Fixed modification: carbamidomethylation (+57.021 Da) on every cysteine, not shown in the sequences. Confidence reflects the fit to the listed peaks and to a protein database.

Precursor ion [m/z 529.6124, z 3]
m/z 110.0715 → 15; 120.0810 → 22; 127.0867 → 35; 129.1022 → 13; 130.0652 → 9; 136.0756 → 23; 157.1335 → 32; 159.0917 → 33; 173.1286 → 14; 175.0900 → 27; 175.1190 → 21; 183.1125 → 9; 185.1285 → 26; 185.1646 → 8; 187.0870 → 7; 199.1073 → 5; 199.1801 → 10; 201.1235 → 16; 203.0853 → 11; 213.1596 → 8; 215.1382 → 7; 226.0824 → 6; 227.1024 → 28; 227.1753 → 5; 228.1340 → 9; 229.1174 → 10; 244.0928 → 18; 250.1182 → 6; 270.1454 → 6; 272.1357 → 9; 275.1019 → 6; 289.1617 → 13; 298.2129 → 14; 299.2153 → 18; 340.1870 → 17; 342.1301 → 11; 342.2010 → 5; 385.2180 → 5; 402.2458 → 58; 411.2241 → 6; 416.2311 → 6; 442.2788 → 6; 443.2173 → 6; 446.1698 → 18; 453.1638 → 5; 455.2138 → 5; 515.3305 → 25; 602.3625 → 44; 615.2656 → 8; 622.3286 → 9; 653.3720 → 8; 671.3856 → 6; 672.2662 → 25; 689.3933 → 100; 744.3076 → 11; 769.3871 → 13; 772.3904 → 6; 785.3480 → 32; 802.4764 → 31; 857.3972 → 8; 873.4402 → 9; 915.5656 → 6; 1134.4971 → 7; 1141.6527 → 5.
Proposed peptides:
#1 AMQDPEILSSIINR (0.99)
Modified residues: none
Elemental formula: C67H115N19O23S
Matched intensity: 58%
Backbone bonds with an ion: 10 of 13
Taxon: Nematostella vectensis
Observed mass: 1585.815 Da
Marked peaks: {"y1": 175.12, "y2": 289.16, "y3": 402.25, "y4": 515.33, "y5": 602.36, "y6": 689.39, "y7": 802.48, "y8": 915.57, "y10": 1141.65, "b2": 203.09, "b4": 446.17, "b6": 672.27, "b7": 785.35, "y2-NH3": 272.14, "y3-NH3": 385.22, "y6-H2O": 671.39, "a2": 175.09, "internal-LS-CO": 173.13, "internal-LS-H2O": 183.11, "internal-PE-CO": 199.11, "internal-IL-CO": 199.18, "internal-LS": 201.12, "internal-PE": 227.10, "internal-IL": 227.18, "internal-IN": 228.13, "internal-QD": 244.09, "internal-PEI": 340.19, "internal-DPE": 342.13, "internal-DPEI": 455.21}

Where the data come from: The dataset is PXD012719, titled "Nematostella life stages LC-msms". Sample from Nematostella vectensis. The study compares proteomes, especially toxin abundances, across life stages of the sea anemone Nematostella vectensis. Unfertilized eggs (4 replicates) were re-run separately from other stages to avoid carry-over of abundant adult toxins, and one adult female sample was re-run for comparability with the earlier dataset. Proteins were subjected to digestion with trypsin. Fragment spectra were generated by HCD and measured on Q Exactive.